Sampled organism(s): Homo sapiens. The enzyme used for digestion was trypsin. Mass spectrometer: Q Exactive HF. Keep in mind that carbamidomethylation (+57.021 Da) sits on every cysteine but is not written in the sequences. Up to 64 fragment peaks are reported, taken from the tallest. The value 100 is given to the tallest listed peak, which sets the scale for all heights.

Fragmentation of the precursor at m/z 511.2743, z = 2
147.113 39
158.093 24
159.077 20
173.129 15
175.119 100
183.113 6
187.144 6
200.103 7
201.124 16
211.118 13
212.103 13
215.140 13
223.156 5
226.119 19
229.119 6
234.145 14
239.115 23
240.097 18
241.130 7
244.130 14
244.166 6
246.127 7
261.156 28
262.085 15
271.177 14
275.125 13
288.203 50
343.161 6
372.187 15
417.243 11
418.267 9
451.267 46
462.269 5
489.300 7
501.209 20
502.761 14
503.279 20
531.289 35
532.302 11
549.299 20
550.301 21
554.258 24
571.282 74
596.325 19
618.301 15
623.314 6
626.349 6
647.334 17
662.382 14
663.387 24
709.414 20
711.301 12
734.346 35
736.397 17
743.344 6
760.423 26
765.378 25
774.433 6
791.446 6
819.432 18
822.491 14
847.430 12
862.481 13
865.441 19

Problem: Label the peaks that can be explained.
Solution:
ion	m/z
y1	175.119
b5	571.282
y2	288.203
y3	451.267
b6	734.346
b5-NH3	554.258
y1-NH3	158.093
y7	865.441
a7	819.432
y6	736.397
precursor-NH3²⁺	502.761
y2-NH3	271.177
b7	847.430
y5	623.314

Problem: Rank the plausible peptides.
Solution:
* REIGDYIR [99%]

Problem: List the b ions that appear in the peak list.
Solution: b5, b6 and b7.